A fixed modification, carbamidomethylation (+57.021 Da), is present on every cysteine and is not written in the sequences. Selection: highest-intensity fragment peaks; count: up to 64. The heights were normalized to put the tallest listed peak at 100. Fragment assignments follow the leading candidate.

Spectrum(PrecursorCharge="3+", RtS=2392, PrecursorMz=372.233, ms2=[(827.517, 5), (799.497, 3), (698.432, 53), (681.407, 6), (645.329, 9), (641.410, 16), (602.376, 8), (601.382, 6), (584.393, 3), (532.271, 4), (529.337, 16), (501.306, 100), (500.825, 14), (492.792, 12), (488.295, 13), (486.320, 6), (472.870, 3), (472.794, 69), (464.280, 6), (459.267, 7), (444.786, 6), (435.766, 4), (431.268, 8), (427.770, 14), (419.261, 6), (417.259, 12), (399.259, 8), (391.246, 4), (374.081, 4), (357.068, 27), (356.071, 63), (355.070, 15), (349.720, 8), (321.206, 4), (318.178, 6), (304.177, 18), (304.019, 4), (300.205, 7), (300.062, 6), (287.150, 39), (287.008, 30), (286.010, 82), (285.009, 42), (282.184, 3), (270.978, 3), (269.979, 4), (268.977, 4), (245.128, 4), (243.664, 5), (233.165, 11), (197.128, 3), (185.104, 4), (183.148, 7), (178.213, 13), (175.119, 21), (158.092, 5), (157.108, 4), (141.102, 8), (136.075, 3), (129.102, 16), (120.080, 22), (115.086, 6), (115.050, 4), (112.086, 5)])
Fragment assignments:
175.119 → y1
488.295 → y3
601.382 → y4
427.770 → y6^2
501.306 → y7^2
417.259 → b3
698.432 → b6
349.720 → b6^2
157.108 → y1-18
158.092 → y1-17
419.261 → y6-17^2
492.792 → y7-17^2
681.407 → b6-17
233.165 → a2
112.086 → imm(R-17)
120.080 → imm(F)
Sequences that fit:
  LFRPLAK(gg)R - confident, 99%
Modifications: a diglycine remnant of ubiquitin on K7
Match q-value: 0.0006
From protein: Ceramide synthase 1 (CERS1, P27544)
Residues: 81-88
Precursor neutral mass: 1113.677 Da

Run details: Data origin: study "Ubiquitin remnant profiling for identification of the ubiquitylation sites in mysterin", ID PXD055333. Species sampled: Homo sapiens. Sample conditions: strain: HEK293T; material: cells; genotype: mysterin wild type overexpression; extract: K-ε-GG ubiquitin remnant peptide enrichment. Enzyme: trypsin. Instrument: Orbitrap Fusion Lumos; fragmentation: HCD.